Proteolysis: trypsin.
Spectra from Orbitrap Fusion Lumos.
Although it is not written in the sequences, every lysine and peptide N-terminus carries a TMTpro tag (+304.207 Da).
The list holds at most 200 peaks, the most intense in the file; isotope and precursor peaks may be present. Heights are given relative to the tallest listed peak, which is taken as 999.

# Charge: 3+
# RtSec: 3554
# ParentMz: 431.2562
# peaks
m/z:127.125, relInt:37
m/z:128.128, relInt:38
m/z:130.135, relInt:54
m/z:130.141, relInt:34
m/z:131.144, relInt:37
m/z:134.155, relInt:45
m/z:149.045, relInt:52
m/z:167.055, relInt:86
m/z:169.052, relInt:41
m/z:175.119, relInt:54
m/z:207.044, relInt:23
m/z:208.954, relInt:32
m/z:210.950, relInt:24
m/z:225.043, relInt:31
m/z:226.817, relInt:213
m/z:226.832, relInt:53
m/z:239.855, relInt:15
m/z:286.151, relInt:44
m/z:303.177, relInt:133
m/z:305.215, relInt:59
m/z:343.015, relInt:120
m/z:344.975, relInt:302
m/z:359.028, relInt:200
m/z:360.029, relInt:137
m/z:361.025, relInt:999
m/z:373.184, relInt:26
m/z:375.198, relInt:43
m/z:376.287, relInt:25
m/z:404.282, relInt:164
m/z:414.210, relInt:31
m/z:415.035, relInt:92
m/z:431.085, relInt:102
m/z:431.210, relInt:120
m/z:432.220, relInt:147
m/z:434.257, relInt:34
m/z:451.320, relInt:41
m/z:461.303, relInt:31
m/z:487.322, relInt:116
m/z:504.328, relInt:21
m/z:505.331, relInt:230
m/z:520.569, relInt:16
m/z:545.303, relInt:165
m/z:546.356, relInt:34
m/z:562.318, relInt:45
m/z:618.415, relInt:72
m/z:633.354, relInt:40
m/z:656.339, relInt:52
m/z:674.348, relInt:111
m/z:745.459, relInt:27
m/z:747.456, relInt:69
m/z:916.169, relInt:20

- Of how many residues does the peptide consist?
  Residues: 8.

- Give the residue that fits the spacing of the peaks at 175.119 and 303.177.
  Gap 128.058: glutamine (Q), residue mass 128.059.

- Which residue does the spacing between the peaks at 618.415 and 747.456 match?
  gap=129.041; residue=glutamate (E); residue mass=129.043

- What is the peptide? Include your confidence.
  VTLEIEQR
How sure: 99%

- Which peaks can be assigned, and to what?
  tag reporter (127.125); tag reporter (128.128); tag reporter (130.135); tag reporter (130.141); tag reporter (131.144); tag reporter (134.155); y1 (175.119); y2-NH3 (286.151); y2 (303.177); whole tag (305.215); a1 (376.287); b1 (404.282); y3-H2O (414.210); b2-H2O (487.322); b2 (505.331); y4 (545.303); b3 (618.415); y5-H2O (656.339); y5 (674.348); b4 (747.456)

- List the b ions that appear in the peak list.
  b1, b2, b3 and b4.

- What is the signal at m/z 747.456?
  At m/z 747.456: b4, corresponding to the first 4 residues (VTLE), charge 1+.

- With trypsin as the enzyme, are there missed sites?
  Zero missed sites.